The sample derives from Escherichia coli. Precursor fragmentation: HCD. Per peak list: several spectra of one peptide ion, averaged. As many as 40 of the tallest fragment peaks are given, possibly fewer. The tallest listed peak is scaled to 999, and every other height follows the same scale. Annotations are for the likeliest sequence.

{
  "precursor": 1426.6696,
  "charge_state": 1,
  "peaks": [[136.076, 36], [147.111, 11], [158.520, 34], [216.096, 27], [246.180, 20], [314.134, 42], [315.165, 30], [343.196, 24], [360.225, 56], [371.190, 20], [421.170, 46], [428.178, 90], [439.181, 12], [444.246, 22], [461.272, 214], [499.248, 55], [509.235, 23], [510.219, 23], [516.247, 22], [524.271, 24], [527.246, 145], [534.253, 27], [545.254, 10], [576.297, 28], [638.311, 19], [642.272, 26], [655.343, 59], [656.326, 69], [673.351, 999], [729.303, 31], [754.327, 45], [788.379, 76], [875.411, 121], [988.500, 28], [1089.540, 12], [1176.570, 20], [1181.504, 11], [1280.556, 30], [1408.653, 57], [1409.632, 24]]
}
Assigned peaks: 147.11: y1, 246.18: y2, 360.23: y3, 461.27: y4, 576.30: y5, 673.35: y6, 788.38: y7, 875.41: y8, 988.50: y9, 1089.54: y10, 1176.57: y11, 439.18: b4, 754.33: b7, 1181.50: b11, 1280.56: b12, 655.34: y6-H2O, 656.33: y6-NH3, 1408.65: precursor-H2O, 1409.63: precursor-NH3, 216.10: internal TN, 314.13: internal PDT, 315.17: internal TNV, 428.18: internal PDTN, 527.25: internal PDTNV, 136.08: immonium Y
Top hit: YSSTISDPDTNVK
Estimated confidence: near certain
Mods: none
Elemental formula: C60H95N15O25
Theoretical neutral mass: 1425.6624 Da
Explained intensity: 85%
Bonds covered: 11 of 12
From protein: 2-oxoglutarate dehydrogenase E1 component (sucA, P0AFG3)
Protein's organism: Escherichia coli